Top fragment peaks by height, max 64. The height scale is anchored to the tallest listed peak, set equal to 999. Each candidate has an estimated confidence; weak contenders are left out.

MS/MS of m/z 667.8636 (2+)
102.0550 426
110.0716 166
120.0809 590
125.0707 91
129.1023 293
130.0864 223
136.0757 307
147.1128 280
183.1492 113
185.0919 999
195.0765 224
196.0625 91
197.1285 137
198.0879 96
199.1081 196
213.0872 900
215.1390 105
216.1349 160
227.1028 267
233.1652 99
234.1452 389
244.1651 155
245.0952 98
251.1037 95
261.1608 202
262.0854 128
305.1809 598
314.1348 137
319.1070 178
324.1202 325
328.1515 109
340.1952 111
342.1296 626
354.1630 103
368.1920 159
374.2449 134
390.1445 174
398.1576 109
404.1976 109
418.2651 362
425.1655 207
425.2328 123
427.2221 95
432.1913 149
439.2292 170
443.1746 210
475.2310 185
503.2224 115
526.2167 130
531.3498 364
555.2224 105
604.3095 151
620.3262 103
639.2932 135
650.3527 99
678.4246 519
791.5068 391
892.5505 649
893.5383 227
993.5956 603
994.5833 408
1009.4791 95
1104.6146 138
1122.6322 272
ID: DPETTLFLIASK, very high, 99%
Modified residues: none | Formula: C61H99N13O20 | Calculated monoisotopic mass: 1333.7129 Da | Error: -0.2 ppm | Matched intensity: 73% | Bond coverage: 10 of 11 | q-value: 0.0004 | Residues whose order the peaks leave open: D1-P2
Assigned peaks: 147.1128 [y1] | 234.1452 [y2] | 305.1809 [y3] | 418.2651 [y4] | 531.3498 [y5] | 678.4246 [y6] | 791.5068 [y7] | 892.5505 [y8] | 993.5956 [y9] | 1122.6322 [y10] | 213.0872 [b2] | 342.1296 [b3] | 443.1746 [b4] | 129.1023 [y1-H2O] | 130.0864 [y1-NH3] | 216.1349 [y2-H2O] | 1104.6146 [y10-H2O] | 195.0765 [b2-H2O] | 324.1202 [b3-H2O] | 425.1655 [b4-H2O] | 526.2167 [b5-H2O] | 639.2932 [b6-H2O] | 185.0919 [a2] | 314.1348 [a3] | 197.1285 [internal-TL-H2O] | 199.1081 [internal-PE-CO] | 215.1390 [internal-TL] | 227.1028 [internal-PE] | 233.1652 [internal-LF-CO] | 261.1608 [internal-LF] | 328.1515 [internal-PET] | 374.2449 [internal-LFL] | 102.0550 [E immonium] | 120.0809 [F immonium]

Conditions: Proteins were cut into peptides with trypsin. Fragmentation used: HCD.